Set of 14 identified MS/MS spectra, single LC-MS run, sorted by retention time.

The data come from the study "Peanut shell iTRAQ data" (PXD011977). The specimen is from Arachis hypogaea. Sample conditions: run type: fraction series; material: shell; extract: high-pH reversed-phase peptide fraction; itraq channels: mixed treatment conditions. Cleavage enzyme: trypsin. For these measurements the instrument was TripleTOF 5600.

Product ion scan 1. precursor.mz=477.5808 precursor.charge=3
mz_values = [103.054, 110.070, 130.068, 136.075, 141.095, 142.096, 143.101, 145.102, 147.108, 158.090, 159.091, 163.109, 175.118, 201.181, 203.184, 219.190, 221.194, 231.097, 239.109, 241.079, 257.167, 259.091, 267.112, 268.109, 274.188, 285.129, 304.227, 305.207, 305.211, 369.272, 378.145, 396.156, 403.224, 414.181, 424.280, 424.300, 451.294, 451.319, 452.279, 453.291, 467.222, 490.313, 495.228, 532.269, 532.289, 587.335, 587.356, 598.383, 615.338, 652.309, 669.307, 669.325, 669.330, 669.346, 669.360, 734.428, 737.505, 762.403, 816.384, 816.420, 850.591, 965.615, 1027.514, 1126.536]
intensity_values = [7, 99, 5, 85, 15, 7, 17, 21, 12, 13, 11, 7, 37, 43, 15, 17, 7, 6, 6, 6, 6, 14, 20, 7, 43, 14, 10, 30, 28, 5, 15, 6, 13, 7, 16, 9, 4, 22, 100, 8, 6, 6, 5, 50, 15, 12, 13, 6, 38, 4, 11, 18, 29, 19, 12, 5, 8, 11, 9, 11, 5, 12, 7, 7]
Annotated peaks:
* 175.118 = y1
* 274.188 = y2
* 403.224 = y3
* 532.269 = y4
* 669.330 = y5
* 816.384 = y6
* 452.279 = b1
* 615.338 = b2
* 762.403 = b3
* 158.090 = y1-NH3
* 652.309 = y5-NH3
* 424.280 = a1
* 587.356 = a2
* 734.428 = a3
* 231.097 = internal EE-CO
* 241.079 = internal EE-H2O
* 259.091 = internal EE
* 110.070 = imm H
* 136.075 = imm Y
* 305.211 = tag ion
Proposed peptide: (+304.21)-FYFHEEVR
Certainty: secure, 99%
Alternatives: none
Precursor neutral mass: 1429.721 Da

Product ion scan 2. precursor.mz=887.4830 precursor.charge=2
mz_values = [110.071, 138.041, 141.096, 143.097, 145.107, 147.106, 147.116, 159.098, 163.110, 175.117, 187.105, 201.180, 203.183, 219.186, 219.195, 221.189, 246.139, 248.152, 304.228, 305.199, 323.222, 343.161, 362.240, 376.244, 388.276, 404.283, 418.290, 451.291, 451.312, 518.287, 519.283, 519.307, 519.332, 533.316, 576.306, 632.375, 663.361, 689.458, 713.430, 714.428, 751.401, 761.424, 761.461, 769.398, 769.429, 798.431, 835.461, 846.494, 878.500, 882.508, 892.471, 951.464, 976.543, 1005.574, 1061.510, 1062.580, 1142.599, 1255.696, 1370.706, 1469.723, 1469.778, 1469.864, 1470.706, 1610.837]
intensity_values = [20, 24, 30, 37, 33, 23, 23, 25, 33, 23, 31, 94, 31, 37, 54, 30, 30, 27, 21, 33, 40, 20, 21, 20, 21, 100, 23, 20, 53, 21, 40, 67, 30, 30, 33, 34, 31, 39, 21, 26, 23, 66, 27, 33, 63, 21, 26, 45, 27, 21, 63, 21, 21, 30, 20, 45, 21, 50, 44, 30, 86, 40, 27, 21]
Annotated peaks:
* 451.312 = y1
* 769.429 = y4
* 882.508 = y5
* 1142.599 = y7
* 1255.696 = y8
* 1370.706 = y9
* 404.283 = b1
* 519.307 = b2
* 761.424 = b4
* 892.471 = b5
* 1005.574 = b6
* 1062.580 = b7
* 751.401 = y4-H2O
* 878.500 = parent-H2O 2+
Proposed peptide: (+304.21)-VDLEMLGTC(+57.02)K(+304.21)
Certainty: secure, 99%
Alternatives: none
Precursor neutral mass: 1772.951 Da

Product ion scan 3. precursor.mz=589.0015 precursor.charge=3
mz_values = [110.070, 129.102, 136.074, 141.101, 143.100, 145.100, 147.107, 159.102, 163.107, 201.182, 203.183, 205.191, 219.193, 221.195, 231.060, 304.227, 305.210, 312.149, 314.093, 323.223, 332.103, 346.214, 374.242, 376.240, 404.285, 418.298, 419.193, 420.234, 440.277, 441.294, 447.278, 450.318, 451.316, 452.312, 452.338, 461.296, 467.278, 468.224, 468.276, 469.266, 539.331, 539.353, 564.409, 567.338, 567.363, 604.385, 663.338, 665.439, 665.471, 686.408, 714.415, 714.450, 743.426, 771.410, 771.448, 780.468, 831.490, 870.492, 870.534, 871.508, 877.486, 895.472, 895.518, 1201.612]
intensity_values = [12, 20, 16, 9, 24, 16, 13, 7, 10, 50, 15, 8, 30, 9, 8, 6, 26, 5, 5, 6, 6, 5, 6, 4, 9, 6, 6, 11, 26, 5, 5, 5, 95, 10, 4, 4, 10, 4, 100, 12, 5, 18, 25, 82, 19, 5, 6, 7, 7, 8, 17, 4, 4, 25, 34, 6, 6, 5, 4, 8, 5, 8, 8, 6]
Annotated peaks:
* 451.316 = y1
* 564.409 = y2
* 665.439 = y3
* 780.468 = y4
* 895.518 = y5
* 468.276 = b1
* 567.338 = b2
* 714.415 = b3
* 771.448 = b4
* 870.492 = b5
* 1201.612 = b8
* 877.486 = y5-H2O
* 440.277 = a1
* 539.353 = a2
* 686.408 = a3
* 231.060 = internal DD
* 419.193 = internal FGVD
* 136.074 = imm Y
* 305.210 = tag ion
Proposed peptide: (+304.21)-YVFGVDDTLK(+304.21)
Certainty: secure, 99%
Alternatives: none
Precursor neutral mass: 1763.983 Da

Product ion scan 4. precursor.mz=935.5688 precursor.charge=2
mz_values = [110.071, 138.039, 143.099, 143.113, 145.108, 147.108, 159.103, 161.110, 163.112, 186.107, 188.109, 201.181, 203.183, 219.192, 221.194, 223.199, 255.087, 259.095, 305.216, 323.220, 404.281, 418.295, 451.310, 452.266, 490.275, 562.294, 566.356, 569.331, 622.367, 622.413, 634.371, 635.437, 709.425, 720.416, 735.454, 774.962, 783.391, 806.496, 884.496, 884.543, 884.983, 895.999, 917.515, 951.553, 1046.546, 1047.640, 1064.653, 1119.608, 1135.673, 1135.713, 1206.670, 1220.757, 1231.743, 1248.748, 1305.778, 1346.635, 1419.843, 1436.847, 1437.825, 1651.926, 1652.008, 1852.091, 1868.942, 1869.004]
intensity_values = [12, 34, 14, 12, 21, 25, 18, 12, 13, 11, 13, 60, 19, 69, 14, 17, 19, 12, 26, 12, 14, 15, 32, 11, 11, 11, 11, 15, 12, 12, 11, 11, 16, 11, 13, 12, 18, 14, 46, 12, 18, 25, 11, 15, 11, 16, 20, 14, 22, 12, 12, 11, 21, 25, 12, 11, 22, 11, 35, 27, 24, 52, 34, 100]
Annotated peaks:
* 451.310 = y1
* 735.454 = y5
* 806.496 = y6
* 951.553 = b5
* 1064.653 = b6
* 1135.673 = b7
* 1248.748 = b8
* 1305.778 = b9
* 1419.843 = b11
* 1231.743 = b8-NH3
* 709.425 = a3
* 1220.757 = a8
Proposed peptide: (+304.21)-FRETILALGGGK(+304.21)
Certainty: secure, 99%
Alternatives: none
Precursor neutral mass: 1869.123 Da

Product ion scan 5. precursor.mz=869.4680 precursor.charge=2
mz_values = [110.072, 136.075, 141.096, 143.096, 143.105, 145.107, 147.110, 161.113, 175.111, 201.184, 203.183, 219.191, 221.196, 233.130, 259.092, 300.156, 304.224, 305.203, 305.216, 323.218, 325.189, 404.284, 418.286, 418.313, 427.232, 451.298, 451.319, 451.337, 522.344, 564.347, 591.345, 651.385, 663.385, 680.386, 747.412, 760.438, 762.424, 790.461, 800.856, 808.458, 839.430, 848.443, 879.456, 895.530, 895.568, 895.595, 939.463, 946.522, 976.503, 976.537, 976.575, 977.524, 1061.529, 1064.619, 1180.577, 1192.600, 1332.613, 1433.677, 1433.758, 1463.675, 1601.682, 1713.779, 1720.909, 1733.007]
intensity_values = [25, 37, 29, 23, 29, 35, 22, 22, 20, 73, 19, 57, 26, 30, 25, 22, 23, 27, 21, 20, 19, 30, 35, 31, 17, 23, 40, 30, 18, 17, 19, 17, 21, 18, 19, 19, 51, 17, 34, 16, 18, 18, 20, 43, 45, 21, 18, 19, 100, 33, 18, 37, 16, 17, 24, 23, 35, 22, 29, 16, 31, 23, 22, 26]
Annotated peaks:
* 663.385 = y5
* 879.456 = y7
* 976.503 = y8
* 1192.600 = y10
* 762.424 = b4
* 946.522 = b6
Proposed peptide: (+304.21)-LQTDPSELEVFR
Certainty: probable, 90%
Alternatives: none
Precursor neutral mass: 1736.921 Da

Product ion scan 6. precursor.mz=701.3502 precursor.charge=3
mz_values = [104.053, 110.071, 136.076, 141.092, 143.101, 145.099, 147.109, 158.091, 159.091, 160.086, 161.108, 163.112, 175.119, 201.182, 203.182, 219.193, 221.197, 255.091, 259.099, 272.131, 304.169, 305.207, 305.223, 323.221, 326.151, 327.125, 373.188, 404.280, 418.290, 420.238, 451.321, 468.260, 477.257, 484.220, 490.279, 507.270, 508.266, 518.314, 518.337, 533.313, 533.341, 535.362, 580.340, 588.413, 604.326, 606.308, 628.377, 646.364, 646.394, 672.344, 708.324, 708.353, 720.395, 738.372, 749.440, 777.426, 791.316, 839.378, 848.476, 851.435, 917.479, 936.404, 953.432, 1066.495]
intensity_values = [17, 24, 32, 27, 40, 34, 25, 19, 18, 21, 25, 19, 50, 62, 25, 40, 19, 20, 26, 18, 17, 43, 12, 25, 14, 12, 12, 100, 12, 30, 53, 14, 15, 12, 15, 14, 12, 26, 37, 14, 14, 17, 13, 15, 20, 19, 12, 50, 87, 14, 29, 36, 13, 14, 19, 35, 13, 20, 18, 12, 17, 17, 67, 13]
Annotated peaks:
* 175.119 = y1
* 507.270 = y4
* 708.353 = y6
* 839.378 = y7
* 953.432 = y8
* 1066.495 = y9
* 404.280 = b1
* 518.314 = b2
* 646.394 = b3
* 777.426 = b4
* 848.476 = b5
* 158.091 = y1-NH3
* 272.131 = y2-NH3
* 936.404 = y8-NH3
* 628.377 = b3-H2O
* 917.479 = b6-H2O
* 104.053 = imm M
Proposed peptide: (+304.21)-VNQMASTLNMSNFANR
Certainty: secure, 99%
Alternatives: none
Precursor neutral mass: 2101.029 Da

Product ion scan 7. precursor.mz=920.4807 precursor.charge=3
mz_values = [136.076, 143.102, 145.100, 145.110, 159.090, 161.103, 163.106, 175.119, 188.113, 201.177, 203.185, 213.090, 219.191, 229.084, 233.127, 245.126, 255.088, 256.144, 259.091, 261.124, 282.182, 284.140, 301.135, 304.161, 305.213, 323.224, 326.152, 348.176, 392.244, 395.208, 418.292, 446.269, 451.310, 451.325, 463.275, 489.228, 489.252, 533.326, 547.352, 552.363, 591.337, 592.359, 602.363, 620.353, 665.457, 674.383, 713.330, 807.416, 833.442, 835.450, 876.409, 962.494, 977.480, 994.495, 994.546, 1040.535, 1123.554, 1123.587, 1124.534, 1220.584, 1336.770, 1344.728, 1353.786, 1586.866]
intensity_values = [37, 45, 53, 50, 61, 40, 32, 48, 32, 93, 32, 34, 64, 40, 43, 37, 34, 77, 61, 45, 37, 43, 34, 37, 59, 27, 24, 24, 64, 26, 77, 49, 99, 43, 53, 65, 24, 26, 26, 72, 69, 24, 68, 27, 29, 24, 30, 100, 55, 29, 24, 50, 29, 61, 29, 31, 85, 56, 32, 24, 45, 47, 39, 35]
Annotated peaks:
* 451.325 = y1
* 552.363 = y2
* 665.457 = y3
* 392.244 = b1
* 463.275 = b2
* 591.337 = b3
* 807.416 = b5
* 1123.554 = b8
* 1220.584 = b9
* 620.353 = y8-NH3 2+
* 674.383 = b4-H2O
* 977.480 = b7-H2O
* 136.076 = imm Y
* 159.090 = imm W
* 305.213 = tag ion
Proposed peptide: (+304.21)-SAQTDSTQPWPYLDEALTK(+304.21)
Certainty: secure, 99%
Alternatives: none
Protein's organism: Arachis hypogaea; Precursor neutral mass: 2758.420 Da

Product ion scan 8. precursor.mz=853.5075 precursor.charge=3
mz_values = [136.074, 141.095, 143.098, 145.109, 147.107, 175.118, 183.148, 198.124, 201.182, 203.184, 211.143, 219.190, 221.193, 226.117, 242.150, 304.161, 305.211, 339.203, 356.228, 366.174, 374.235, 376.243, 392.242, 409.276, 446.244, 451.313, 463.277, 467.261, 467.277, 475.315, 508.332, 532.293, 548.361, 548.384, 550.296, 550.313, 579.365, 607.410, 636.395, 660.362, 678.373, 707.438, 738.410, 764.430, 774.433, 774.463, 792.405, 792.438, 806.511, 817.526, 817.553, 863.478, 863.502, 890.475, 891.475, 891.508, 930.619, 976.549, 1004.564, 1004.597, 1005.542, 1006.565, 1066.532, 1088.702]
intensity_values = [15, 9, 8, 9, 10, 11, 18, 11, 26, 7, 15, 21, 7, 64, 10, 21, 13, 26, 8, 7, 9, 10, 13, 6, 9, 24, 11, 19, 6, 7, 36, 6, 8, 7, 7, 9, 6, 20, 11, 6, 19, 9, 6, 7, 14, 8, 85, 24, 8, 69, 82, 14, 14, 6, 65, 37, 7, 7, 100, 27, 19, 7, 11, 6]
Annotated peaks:
* 451.313 = y1
* 508.332 = y2
* 607.410 = y3
* 817.553 = y5
* 409.276 = y5 2+
* 930.619 = y6
* 1088.702 = y8
* 392.242 = b1
* 463.277 = b2
* 550.313 = b3
* 678.373 = b4
* 792.405 = b5
* 891.475 = b6
* 1004.564 = b7
* 532.293 = b3-H2O
* 660.362 = b4-H2O
* 183.148 = internal IP-CO
* 198.124 = internal PQ-CO
* 211.143 = internal IP
* 226.117 = internal PQ
* 242.150 = internal QL
* 339.203 = internal IPQ
* 467.261 = internal PQLQ
* 305.211 = tag ion
Proposed peptide: (+304.21)-SASQNVIPQLQSALPLVGK(+304.21)
Certainty: secure, 99%
Alternatives: none
Protein's organism: Arachis hypogaea; Precursor neutral mass: 2557.501 Da

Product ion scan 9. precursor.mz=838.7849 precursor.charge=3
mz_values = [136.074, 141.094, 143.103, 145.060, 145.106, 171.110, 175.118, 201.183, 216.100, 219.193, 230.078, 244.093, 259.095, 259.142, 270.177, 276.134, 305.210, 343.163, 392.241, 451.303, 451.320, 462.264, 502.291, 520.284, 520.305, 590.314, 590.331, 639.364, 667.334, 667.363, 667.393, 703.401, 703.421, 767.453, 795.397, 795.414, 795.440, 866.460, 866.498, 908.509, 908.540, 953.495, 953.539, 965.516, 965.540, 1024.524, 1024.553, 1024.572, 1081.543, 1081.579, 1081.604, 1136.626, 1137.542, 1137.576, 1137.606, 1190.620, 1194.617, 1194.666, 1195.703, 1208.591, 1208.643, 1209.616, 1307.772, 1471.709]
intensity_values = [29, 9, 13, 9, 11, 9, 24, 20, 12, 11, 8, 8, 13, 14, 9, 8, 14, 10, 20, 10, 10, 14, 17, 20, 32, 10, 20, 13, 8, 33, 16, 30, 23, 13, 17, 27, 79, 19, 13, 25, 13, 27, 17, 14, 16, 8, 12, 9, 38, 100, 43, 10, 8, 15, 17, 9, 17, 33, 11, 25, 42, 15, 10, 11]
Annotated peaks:
* 175.118 = y1
* 462.264 = y4
* 590.331 = y5
* 703.401 = y6
* 866.460 = y7
* 953.495 = y8
* 1024.553 = y9
* 1081.579 = y10
* 1194.666 = y11
* 392.241 = b1
* 520.305 = b2
* 667.363 = b3
* 795.440 = b4
* 908.509 = b5
* 965.540 = b6
* 259.142 = y2-NH3
* 795.414 = y16-NH3 2+
* 502.291 = b2-H2O
* 1190.620 = b9-NH3
* 171.110 = internal LG
* 276.134 = internal QF
* 136.074 = imm Y
* 305.210 = tag ion
Proposed peptide: (+304.21)-SQFQLGNGALLGASYIQSVTR
Certainty: secure, 99%
Alternatives: none
Precursor neutral mass: 2513.333 Da

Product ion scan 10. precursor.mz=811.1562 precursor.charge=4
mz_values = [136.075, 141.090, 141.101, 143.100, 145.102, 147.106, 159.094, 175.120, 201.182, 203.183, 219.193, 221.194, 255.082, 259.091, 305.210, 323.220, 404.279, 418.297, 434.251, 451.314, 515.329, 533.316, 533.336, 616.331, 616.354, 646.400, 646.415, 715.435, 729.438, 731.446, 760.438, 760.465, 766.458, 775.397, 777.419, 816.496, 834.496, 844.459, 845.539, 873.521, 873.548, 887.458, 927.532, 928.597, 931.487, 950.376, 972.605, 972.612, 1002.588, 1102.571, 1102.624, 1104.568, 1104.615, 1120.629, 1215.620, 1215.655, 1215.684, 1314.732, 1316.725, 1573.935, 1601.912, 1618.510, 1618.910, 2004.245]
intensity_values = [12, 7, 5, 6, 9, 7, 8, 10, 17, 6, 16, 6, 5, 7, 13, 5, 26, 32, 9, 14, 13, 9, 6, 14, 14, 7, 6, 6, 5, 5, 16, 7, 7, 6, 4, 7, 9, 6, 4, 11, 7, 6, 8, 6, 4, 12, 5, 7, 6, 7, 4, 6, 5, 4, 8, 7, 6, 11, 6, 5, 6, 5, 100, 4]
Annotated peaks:
* 175.120 = y1
* 616.331 = y6
* 729.438 = y7
* 844.459 = y8
* 931.487 = y9
* 434.251 = b1
* 533.316 = b2
* 646.400 = b3
* 834.496 = b5
* 715.435 = b4-H2O
* 136.075 = imm Y
Proposed peptide: (+304.21)-EVISTPPGASFDYDLLEGDSDIPGTVSR
Certainty: probable, 90%
Alternatives: none
Precursor neutral mass: 3240.596 Da

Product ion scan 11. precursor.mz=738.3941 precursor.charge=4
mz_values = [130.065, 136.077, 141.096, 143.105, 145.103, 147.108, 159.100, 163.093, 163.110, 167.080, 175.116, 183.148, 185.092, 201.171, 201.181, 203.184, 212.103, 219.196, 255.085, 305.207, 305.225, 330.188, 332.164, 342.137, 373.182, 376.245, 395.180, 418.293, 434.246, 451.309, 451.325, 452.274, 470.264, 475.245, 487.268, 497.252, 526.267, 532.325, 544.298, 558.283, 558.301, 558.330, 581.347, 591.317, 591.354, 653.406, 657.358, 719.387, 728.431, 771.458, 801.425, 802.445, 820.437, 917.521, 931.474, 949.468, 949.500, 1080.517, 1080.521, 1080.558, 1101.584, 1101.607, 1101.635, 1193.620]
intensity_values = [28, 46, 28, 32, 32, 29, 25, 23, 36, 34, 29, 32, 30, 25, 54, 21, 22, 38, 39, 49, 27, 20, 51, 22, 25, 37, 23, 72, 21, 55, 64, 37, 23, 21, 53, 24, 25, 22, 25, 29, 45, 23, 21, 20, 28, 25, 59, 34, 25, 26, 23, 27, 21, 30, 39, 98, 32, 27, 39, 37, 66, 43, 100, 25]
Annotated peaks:
* 175.116 = y1
* 487.268 = y4
* 558.301 = y5
* 657.358 = y6
* 917.521 = y8
* 1101.607 = y10
* 376.245 = b1
* 719.387 = b4
* 820.437 = b5
* 949.500 = b6
* 1080.521 = b7
* 1193.620 = b8
* 373.182 = y3-NH3
* 802.445 = b5-H2O
* 931.474 = b6-H2O
Proposed peptide: (+304.21)-ATNQTEMLIGGSGTAIPSFLVAPNTR
Certainty: probable, 90%
Alternatives: none
Protein's organism: Arachis hypogaea; Precursor neutral mass: 2949.547 Da

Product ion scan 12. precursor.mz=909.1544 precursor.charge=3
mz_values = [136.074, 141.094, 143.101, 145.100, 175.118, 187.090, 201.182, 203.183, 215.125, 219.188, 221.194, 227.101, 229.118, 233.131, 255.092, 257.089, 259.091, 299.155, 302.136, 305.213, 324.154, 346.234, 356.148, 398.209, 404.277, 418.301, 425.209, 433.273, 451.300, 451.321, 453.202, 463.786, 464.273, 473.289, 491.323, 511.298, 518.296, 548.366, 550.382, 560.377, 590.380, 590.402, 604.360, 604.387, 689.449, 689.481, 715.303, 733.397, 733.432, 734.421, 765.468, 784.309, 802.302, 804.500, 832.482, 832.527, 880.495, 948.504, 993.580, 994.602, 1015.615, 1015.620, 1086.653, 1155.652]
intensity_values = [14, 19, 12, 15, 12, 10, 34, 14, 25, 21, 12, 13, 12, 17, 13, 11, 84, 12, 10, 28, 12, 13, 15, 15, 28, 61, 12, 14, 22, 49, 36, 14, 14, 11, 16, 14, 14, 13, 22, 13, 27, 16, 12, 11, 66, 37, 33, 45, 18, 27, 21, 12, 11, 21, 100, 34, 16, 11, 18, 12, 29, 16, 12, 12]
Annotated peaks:
* 451.321 = y1
* 550.382 = y2
* 765.468 = y4
* 880.495 = y5
* 993.580 = y6
* 418.301 = b1
* 604.387 = b2
* 733.432 = b3
* 832.482 = b4
* 1155.652 = b7
* 302.136 = internal DSV
* 324.154 = internal PPE
* 356.148 = internal PEE
* 305.213 = tag ion
Proposed peptide: (+304.21)-IWEVPPEEFDSVLDTNVK(+304.21)
Certainty: secure, 99%
Alternatives: none
Precursor neutral mass: 2724.441 Da

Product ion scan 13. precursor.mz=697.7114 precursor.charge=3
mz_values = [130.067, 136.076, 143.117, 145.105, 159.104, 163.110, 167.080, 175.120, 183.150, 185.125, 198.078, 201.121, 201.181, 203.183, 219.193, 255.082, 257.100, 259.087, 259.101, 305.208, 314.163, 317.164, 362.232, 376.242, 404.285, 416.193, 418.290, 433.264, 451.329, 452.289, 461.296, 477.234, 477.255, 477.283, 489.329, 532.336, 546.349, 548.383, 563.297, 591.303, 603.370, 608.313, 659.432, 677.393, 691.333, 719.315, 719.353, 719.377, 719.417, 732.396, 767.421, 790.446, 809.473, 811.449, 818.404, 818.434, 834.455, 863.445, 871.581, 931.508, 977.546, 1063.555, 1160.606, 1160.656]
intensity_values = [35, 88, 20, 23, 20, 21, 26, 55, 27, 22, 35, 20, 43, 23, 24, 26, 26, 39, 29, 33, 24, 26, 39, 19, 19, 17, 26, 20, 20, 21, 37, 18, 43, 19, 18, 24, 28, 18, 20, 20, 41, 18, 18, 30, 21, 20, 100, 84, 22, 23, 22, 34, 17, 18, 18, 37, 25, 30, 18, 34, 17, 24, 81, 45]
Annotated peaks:
* 175.120 = y1
* 532.336 = y4
* 603.370 = y5
* 732.396 = y6
* 863.445 = y7
* 1063.555 = y9
* 1160.606 = y10
* 362.232 = b1
* 477.255 = b2
* 591.303 = b3
* 719.353 = b4
* 818.434 = b5
* 931.508 = b6
* 563.297 = a3
* 305.208 = tag ion
Proposed peptide: (+304.21)-GDNQVLPSIMEAIMLR
Certainty: secure, 99%
Alternatives: none
Protein's organism: Arachis hypogaea; Precursor neutral mass: 2090.112 Da

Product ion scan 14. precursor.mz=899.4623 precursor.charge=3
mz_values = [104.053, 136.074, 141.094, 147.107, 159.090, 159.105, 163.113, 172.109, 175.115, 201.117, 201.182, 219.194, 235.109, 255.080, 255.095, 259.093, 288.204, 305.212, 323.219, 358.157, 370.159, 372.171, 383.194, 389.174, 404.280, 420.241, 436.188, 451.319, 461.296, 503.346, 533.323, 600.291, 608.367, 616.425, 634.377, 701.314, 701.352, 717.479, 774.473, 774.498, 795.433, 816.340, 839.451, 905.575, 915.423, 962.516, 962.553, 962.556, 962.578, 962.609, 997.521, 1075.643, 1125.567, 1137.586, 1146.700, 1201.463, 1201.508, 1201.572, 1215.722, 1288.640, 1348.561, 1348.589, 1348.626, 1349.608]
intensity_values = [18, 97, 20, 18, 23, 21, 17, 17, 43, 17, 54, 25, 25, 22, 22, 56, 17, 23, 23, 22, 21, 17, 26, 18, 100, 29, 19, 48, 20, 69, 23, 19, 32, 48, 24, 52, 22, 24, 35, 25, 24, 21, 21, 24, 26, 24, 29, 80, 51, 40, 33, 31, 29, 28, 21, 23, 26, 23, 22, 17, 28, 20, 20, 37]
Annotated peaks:
* 175.115 = y1
* 701.314 = y5
* 816.340 = y6
* 915.423 = y7
* 1201.508 = y10
* 1348.589 = y11
* 404.280 = b1
* 503.346 = b2
* 616.425 = b3
* 717.479 = b4
* 774.498 = b5
* 436.188 = y3-NH3
* 104.053 = imm M
* 136.074 = imm Y
* 305.212 = tag ion
Proposed peptide: (+304.21)-VVITGM(+15.99)GLASVFGNDVDTFYDR
Certainty: probable, 90%
Alternatives: none
Precursor neutral mass: 2695.365 Da
Apparently also in the isolation window: (+304.21)-VGFSGSTGQYAQANDILSWSFR/3 at m/z 899.12, with b3 608.367, b6 839.451, b8 997.521, b10 1288.640